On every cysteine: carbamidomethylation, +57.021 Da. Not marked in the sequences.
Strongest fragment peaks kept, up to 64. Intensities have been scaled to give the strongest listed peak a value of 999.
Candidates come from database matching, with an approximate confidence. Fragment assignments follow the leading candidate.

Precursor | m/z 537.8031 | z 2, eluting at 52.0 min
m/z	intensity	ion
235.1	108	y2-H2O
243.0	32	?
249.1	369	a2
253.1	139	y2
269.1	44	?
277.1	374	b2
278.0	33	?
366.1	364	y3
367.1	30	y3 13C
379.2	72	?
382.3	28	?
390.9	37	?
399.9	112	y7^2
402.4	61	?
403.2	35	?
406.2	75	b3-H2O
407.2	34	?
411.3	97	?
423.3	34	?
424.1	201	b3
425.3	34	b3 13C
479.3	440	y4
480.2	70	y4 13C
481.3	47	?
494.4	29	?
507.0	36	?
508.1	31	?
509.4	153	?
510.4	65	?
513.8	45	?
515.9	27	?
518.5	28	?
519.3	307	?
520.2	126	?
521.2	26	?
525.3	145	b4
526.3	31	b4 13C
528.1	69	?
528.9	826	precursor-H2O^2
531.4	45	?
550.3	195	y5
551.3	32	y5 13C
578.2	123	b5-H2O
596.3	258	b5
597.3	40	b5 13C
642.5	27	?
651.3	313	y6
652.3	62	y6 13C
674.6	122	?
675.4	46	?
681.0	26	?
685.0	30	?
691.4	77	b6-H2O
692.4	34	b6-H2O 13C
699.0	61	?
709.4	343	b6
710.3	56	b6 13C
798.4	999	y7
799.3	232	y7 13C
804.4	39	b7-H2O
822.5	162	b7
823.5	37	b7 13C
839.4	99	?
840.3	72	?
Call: YLFTALLPH
Posterior probability: 99%
Lower-ranked matches: none in contention
Formula: C54H79N11O12; Precursor mass error: +0.6 ppm; Precursor neutral mass: 1073.592 Da; Cleavage: one end was not made by the enzyme; Order not shown by the fragments: Y1-L2, P8-H9

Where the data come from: The sample: run type: standard; material: synthetic tryptic peptide pool. Tandem mass spectra were obtained on Orbitrap Fusion ETD by means of CID fragmentation. Low-resolution MS/MS; allow 0.5 m/z on fragment masses. Material: synthetic peptides.